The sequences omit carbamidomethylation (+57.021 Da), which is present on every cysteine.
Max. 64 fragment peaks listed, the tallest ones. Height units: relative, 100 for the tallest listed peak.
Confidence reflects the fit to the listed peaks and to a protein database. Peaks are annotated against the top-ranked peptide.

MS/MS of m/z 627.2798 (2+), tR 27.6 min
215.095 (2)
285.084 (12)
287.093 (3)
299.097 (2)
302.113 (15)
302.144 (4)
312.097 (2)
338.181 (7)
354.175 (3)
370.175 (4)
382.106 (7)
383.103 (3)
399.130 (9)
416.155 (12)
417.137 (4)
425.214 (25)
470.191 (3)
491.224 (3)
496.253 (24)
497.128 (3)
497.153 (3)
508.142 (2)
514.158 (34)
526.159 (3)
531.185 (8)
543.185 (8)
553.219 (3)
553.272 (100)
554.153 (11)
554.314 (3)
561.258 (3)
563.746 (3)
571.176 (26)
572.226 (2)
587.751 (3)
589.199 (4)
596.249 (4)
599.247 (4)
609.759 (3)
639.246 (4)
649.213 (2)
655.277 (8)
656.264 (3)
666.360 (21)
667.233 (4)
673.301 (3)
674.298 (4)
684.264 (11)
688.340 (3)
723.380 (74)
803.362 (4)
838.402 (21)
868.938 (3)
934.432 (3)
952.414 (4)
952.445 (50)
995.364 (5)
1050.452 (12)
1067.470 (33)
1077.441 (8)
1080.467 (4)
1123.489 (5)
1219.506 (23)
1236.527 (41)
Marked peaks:
m/z 338.181: y2
m/z 425.214: y3
m/z 496.253: y4
m/z 553.272: y5
m/z 666.360: y6
m/z 723.380: y7
m/z 838.402: y8
m/z 952.445: y9
m/z 1067.470: y10
m/z 302.113: b2
m/z 416.155: b3
m/z 531.185: b4
m/z 934.432: y9-H2O
m/z 1050.452: y10-NH3
m/z 399.130: b3-NH3
m/z 514.158: b4-NH3
m/z 571.176: b5-NH3
m/z 684.264: b6-NH3
Peptide call: WDNDGLGASYR [secure, 99%]
Theoretical neutral mass: 1252.5473 Da | Intensity explained: 66% | Measured neutral mass: 1252.545 Da | Order not shown by the fragments: Y10-R11

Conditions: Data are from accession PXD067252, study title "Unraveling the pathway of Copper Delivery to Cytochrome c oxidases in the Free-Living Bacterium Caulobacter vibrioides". This one is from Caulobacter vibrioides NA1000. Sample details: strain: NA1000; material: whole cells. The protease here was trypsin. What were the spectra measured on? timsTOF Pro.